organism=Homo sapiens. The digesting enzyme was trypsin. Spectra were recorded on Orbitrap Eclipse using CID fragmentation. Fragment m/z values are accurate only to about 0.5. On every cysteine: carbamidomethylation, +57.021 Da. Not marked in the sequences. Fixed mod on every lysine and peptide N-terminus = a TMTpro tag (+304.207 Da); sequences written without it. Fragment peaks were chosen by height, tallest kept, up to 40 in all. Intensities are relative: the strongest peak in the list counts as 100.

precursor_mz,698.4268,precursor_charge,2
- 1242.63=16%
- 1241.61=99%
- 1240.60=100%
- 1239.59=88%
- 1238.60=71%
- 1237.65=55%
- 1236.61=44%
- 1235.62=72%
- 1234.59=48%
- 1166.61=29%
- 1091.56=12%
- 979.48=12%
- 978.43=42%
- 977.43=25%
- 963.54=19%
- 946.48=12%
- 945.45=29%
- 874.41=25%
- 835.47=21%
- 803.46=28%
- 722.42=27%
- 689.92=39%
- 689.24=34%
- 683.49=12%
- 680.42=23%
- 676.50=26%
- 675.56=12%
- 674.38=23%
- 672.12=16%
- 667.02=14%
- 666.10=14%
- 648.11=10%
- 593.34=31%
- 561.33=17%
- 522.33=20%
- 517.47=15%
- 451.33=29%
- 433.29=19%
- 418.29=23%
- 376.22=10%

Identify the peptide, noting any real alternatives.
QQLEAAK (confident, 99%)

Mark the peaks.
- y(5)++, 418.29
- b(1)+, 433.29
- y(1)+, 451.33
- y(2)+, 522.33
- b(2)+, 561.33
- y(3)+, 593.34
- b(3)+, 674.38
- b(3)+ iso1, 675.56
- prec-H2O++, 689.24
- y(4)+, 722.42
- b(4)+, 803.46
- y(5)+, 835.47
- b(5)+, 874.41
- b(6)+, 945.45
- y(6)+, 963.54

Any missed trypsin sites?
No missed sites.

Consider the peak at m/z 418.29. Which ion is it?
For m/z 418.29, the assignment is y(5)++: the last 5 residues (LEAAK), charge 2+.

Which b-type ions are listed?
b1, b2, b3, b4, b5 and b6.

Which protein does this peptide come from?
Ankyrin repeat and MYND domain-containing protein 2 (ANKMY2, Q8IV38), residues 367 to 373.